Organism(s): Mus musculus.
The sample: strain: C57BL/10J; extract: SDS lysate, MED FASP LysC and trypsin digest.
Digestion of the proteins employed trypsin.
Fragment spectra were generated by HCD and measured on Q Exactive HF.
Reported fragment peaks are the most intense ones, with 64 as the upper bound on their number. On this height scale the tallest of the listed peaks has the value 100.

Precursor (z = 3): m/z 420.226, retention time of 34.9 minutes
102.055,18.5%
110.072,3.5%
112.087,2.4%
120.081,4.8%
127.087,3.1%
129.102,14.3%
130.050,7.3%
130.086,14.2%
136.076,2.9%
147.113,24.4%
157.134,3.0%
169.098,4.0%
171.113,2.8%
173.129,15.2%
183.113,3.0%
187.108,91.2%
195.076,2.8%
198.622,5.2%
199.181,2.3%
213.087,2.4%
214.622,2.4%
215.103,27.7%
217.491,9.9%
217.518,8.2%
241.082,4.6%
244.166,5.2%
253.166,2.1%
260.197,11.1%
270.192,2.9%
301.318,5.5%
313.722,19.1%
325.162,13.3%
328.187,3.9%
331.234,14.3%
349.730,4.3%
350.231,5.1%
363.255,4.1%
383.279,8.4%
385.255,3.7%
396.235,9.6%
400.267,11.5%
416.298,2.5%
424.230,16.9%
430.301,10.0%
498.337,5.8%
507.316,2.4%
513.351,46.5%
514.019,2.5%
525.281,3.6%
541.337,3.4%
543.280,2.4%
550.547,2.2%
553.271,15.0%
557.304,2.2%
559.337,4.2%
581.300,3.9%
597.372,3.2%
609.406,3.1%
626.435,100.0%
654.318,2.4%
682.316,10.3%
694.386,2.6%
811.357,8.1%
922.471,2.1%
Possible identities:
* EGRVEEEVALK: very strong
Modifications: none; Share of listed intensity explained: 27%; Species: Mus musculus; Precursor neutral mass: 1257.656 Da
Ion assignments: 147.113: y1, 260.197: y2, 331.234: y3, 430.301: y4, 559.337: y5, 129.102: y1-H2O, 130.086: y1-NH3, 541.337: y5-H2O, 325.162: b3-H2O, 424.230: b4-H2O, 553.271: b5-H2O, 682.316: b6-H2O, 811.357: b7-H2O, 102.055: a1, 112.087: R-NH3 immonium